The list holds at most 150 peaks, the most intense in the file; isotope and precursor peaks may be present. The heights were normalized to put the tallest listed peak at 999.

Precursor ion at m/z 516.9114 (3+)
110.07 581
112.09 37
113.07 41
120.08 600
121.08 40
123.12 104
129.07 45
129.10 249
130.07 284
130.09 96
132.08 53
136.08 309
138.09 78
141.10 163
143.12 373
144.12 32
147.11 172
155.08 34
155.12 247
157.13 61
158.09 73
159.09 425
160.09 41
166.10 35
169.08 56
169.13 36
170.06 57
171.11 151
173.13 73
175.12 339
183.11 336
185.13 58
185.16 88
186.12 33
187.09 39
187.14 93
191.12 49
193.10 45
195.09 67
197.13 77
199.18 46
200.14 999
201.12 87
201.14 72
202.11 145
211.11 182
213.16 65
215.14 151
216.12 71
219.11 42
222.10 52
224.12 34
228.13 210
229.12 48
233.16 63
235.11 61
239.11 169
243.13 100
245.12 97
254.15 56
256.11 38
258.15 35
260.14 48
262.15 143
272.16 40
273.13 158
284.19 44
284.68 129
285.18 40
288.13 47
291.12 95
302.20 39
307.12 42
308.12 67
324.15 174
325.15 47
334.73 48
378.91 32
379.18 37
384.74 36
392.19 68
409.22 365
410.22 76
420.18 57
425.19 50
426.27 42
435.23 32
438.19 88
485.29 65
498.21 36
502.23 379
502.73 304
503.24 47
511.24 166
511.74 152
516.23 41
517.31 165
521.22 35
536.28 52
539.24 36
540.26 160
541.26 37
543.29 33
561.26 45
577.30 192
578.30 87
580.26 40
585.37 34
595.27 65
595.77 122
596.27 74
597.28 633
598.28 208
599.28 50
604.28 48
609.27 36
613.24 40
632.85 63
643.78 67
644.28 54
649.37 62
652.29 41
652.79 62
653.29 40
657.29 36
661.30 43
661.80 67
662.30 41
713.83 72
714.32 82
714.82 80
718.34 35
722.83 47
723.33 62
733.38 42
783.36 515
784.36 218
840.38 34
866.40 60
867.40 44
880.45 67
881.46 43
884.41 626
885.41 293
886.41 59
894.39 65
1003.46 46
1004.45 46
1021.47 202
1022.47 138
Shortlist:
- NLNWHTWGMFSR (99%)
Theoretical neutral mass: 1547.7092 Da | Error: +2.0 ppm | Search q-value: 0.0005 | Precursor neutral mass: 1547.712 Da | Stretches of unproven order: N1-L2
Annotation: 110.07 = imm H, 112.09 = imm R-NH3, 120.08 = imm F, 121.08 = imm F M+1, 158.09 = y1-NH3, 159.09 = imm W, 160.09 = imm W M+1, 175.12 = y1, 200.14 = a2, 201.14 = a2 M+1, 211.11 = b2-NH3, 228.13 = b2, 235.11 = int FS, 239.11 = int HT, 245.12 = y2-NH3, 260.14 = int TW-CO, 262.15 = y2, 288.13 = int TW, 324.15 = int WH, 325.15 = int WH M+1, 392.19 = y3-NH3, 409.22 = y3, 410.22 = y3 M+1, 425.19 = int WHT, 438.19 = int NWH, 502.23 = y8-H2O 2+, 502.73 = y8-H2O 2+ M+1, 503.24 = y8-H2O 2+ M+2, 511.24 = y8 2+, 511.74 = y8 2+ M+1, 539.24 = int NWHT, 540.26 = y4, 541.26 = y4 M+1, 580.26 = y5-NH3, 595.27 = y9-H2O 2+, 595.77 = y9-NH3 2+, 596.27 = y9-NH3 2+ M+1, 597.28 = y5, 598.28 = y5 M+1, 599.28 = y5 M+2, 604.28 = y9 2+, 652.29 = y10-H2O 2+, 652.79 = y10-NH3 2+, 661.30 = y10 2+, 661.80 = y10 2+ M+1, 662.30 = y10 2+ M+2, 783.36 = y6, 784.36 = y6 M+1, 866.40 = y7-H2O, 867.40 = y7-H2O M+1, 884.41 = y7, 885.41 = y7 M+1, 886.41 = y7 M+2, 1003.46 = y8-H2O, 1004.45 = y8-H2O M+1, 1021.47 = y8, 1022.47 = y8 M+1

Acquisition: The peptides result from digestion with trypsin. The mass spectrometer used was Q Exactive, with HCD as the fragmentation method.